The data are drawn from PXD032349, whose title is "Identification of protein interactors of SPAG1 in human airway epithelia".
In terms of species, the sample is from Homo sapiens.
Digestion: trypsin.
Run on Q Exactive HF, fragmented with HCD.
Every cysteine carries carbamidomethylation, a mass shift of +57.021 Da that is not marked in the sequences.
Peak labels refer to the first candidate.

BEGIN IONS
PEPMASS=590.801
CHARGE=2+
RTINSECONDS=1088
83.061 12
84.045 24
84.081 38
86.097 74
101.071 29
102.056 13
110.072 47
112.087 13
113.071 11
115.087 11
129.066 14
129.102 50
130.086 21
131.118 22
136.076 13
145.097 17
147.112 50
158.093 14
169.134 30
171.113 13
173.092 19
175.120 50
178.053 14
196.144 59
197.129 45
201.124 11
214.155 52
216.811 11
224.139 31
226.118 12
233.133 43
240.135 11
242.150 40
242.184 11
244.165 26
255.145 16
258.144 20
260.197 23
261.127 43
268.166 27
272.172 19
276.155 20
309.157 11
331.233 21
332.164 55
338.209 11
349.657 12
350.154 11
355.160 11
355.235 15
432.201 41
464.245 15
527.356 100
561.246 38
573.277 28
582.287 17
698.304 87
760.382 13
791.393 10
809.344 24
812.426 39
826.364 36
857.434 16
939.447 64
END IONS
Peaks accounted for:
y1 +R: 175.120
y2 +P: 272.172
y3 +C: 432.201
y4 +E: 561.246
y5 +H: 698.304
y5++: 349.657
y6 +Q: 826.364
y7 +L: 939.447
b2 +QL: 242.150
b3 +L: 355.235
y1-NH3: 158.093
y2-NH3: 255.145
y6-NH3: 809.344
b2-H2O: 224.139
b3-NH3: 338.209
a1: 101.071
a2: 214.155
p-NH3++: 582.287
Imm-E-H2O: 84.045
Imm-L/I: 86.097
Imm-E: 102.056
Imm-H: 110.072
Imm-R-NH3: 112.087
ID: QLLQHECPR
Confidence in the match: fairly confident, 90%
Modifications: only the fixed ones; Formula: C49H81N17O15S; Theoretical neutral mass: 1179.5819 Da; Bond coverage: 7 of 8; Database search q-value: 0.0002; Taxon: Homo sapiens; Neutral mass: 1179.587 Da; Order not fixed by the main ion series: Q1-L2